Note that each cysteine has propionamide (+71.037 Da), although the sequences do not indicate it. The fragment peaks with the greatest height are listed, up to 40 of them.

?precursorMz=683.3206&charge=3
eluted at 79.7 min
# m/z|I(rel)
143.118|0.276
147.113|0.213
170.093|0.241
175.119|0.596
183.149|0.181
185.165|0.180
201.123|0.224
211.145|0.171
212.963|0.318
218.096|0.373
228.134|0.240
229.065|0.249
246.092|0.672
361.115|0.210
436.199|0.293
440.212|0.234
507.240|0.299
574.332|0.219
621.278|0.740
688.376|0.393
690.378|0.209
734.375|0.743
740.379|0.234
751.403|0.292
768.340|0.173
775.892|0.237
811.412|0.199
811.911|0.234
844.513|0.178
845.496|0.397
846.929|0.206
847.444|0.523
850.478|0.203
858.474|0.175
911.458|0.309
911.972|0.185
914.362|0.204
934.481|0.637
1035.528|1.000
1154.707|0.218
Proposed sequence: NMDPLNDNVTSLLNASSDK, fairly high
Modified residues: none | Chemical formula: C83H138N24O34S | Precursor mass error: -6.3 ppm | Share of listed intensity explained: 56% | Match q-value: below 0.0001 | Protein's organism: Bos taurus
Fragment matches: 147.113 is y1, 183.149 is int. PL-CO, 201.123 is int. VT, 211.145 is int. PL, 218.096 is a2, 228.134 is int. LN, 229.065 is b2-NH3, 246.092 is b2, 361.115 is b3, 436.199 is y4, 440.212 is int. DPLN, 507.240 is y5, 621.278 is y6, 734.375 is y7, 847.444 is y8, 914.362 is b8, 934.481 is y9, 1035.528 is y10

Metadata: The analysed material came from Bos taurus. Enzyme: trypsin. Run on Q Exactive HF.